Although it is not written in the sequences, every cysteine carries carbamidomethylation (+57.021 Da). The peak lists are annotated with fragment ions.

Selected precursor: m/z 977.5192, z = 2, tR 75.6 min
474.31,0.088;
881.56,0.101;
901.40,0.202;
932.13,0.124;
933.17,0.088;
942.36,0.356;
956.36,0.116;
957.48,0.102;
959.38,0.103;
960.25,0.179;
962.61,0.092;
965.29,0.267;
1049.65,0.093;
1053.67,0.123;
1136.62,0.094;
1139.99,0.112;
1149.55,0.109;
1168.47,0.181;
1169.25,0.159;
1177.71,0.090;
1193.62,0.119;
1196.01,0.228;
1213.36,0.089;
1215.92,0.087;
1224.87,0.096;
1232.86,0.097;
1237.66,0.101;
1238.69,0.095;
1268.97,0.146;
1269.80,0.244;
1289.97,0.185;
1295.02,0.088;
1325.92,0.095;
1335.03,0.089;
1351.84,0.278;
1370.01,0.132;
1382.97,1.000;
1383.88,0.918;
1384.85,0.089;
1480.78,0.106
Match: no reliable match

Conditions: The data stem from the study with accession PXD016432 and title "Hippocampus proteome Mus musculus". The sample was obtained from Mus musculus. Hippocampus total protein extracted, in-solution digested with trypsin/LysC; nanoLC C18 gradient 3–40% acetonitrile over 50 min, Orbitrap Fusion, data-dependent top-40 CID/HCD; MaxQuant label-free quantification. Digestion protease: trypsin. Run on Orbitrap Fusion ETD, fragmented with CID. The fragment scans are low resolution (about ±0.5 m/z).